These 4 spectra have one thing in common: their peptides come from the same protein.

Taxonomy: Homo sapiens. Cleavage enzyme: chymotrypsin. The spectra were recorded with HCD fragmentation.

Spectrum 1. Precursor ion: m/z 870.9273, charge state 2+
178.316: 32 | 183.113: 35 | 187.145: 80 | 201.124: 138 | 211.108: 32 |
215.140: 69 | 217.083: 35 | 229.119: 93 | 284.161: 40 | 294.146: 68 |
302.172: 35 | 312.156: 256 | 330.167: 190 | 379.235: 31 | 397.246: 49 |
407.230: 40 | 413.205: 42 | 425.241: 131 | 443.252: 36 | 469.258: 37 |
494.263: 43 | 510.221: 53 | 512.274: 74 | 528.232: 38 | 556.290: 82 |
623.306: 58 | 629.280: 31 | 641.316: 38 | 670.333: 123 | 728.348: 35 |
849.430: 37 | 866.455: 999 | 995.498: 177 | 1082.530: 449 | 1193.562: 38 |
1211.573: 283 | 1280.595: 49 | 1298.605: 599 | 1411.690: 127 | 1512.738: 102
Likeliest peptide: EVTLSESEPVNSRFF
Conf.: 0.99
Interpreted peaks: {"187.15": "internal TL-CO", "201.12": "a2+", "211.11": "b2-H2O+", "215.14": "internal TL", "217.08": "internal SE", "229.12": "b2+", "302.17": "a3+", "312.16": "b3-H2O+", "330.17": "b3+", "413.21": "internal SEPV", "425.24": "b4-H2O+", "443.25": "b4+", "469.26": "y3+", "512.27": "b5-H2O+", "556.29": "y4+", "641.32": "b6-H2O+", "670.33": "y5+", "728.35": "b7-H2O+", "849.43": "y7-NH3+", "866.46": "y7+", "995.50": "y8+", "1082.53": "y9+", "1193.56": "y10-H2O+", "1211.57": "y10+", "1280.60": "y11-H2O+", "1298.61": "y11+", "1411.69": "y12+", "1512.74": "y13+"}

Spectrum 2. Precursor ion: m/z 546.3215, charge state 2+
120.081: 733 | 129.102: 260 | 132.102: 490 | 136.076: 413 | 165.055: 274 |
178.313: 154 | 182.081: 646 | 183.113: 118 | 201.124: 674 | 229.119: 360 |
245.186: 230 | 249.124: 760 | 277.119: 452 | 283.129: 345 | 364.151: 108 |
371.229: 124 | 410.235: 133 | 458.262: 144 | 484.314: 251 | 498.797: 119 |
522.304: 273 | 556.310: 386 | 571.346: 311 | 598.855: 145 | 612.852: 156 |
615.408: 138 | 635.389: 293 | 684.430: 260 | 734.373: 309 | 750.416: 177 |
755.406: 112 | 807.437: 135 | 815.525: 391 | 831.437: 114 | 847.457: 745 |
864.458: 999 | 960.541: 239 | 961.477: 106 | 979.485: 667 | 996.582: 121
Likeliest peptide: FESIKEILL
Conf.: 0.99
Interpreted peaks: {"120.08": "imm F", "132.10": "y1+", "245.19": "y2+", "249.12": "a2+", "277.12": "b2+", "364.15": "b3+", "371.23": "internal IKE", "458.26": "internal ESIK", "484.31": "internal IKEI", "615.41": "y5+", "734.37": "b6+", "815.53": "y7+", "847.46": "b7+", "960.54": "b8+"}

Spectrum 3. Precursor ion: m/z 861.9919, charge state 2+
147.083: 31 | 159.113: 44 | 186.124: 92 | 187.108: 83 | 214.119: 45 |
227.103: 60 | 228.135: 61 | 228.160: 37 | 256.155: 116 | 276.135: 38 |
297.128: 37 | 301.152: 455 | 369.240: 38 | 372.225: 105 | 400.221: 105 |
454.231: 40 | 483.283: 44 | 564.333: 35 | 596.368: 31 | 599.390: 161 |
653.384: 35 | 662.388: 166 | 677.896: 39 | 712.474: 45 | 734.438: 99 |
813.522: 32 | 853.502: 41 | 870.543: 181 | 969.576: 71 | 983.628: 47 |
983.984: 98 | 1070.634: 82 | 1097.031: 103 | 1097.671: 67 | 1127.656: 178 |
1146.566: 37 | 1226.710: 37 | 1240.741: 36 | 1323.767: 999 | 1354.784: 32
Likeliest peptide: SVNVPENLGTLPRTIL
Conf.: 0.99
Interpreted peaks: {"159.11": "a2+", "186.12": "internal VN-CO", "187.11": "b2+", "214.12": "internal VN", "227.10": "internal PE", "228.14": "internal NL", "301.15": "b3+", "372.23": "a4+", "400.22": "b4+", "454.23": "internal PENL", "599.39": "y5+", "653.38": "y12-H2O++", "662.39": "y12++", "712.47": "y6+", "813.52": "y7+", "870.54": "y8+", "983.63": "y9+", "1097.67": "y10+", "1226.71": "y11+", "1323.77": "y12+"}

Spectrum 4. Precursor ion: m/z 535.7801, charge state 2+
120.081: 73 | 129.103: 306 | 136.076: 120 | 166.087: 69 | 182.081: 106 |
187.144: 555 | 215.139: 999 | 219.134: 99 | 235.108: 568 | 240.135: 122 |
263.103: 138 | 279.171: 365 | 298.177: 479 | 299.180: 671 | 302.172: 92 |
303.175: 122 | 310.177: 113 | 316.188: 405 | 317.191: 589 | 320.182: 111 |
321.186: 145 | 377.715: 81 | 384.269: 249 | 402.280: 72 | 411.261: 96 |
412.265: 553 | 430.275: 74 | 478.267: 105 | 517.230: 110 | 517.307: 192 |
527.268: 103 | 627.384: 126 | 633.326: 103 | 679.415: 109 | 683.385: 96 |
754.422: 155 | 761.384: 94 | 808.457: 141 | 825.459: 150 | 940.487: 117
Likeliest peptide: DFEKIQKY
Conf.: 0.99
Interpreted peaks: {"120.08": "imm F", "136.08": "imm Y", "182.08": "y1+", "235.11": "a2+", "263.10": "b2+", "310.18": "y2+", "478.27": "y7++", "527.27": "prec-NH3++", "633.33": "b5+", "679.42": "y5+", "761.38": "b6+", "808.46": "y6+"}

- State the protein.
  Protocadherin Fat 4 (FAT4, Q6V0I7).